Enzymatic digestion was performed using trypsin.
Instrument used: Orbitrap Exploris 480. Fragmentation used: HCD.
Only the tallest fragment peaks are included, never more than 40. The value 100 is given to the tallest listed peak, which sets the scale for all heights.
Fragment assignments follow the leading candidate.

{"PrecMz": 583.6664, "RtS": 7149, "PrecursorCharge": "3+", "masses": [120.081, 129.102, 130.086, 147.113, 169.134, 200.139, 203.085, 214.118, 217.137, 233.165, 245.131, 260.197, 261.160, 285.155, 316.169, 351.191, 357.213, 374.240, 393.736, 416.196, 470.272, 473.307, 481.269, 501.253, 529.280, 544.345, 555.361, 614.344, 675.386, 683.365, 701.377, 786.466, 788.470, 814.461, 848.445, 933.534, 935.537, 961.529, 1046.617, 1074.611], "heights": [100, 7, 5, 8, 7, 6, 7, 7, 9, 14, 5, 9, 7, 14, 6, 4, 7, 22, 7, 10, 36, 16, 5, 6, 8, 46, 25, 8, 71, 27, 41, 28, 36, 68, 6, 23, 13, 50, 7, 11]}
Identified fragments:
| m/z | ion |
|---|---|
| 147.113 | y1 |
| 260.197 | y2 |
| 374.240 | y3 |
| 473.307 | y4 |
| 544.345 | y5 |
| 675.386 | y6 |
| 788.470 | y7 |
| 935.537 | y8 |
| 614.344 | b5 |
| 701.377 | b6 |
| 351.191 | b6^2 |
| 814.461 | b7 |
| 961.529 | b8 |
| 481.269 | b8^2 |
| 1074.611 | b9 |
| 129.102 | y1-H2O |
| 130.086 | y1-NH3 |
| 357.213 | y3-NH3 |
| 683.365 | b6-H2O |
| 786.466 | a7 |
| 933.534 | a8 |
| 1046.617 | a9 |
| 203.085 | int MA |
| 214.118 | int VN |
| 217.137 | int LM-CO |
| 233.165 | int LF-CO |
| 245.131 | int LM |
| 261.160 | int LF |
| 285.155 | int AVN |
| 316.169 | int LMA |
| 416.196 | int MAVN |
| 120.081 | imm(F) |
Likeliest peptide: LRC(+57.02)ALSLFLMAVNIK - almost certain
Mods: carbamidomethylation on C3
Chemical formula: C79H137N21O19S2
Error: -3.8 ppm
Bonds covered: 10 of 14
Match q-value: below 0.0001
Measured neutral mass: 1747.977 Da
Residues whose order the peaks leave open: L1-L5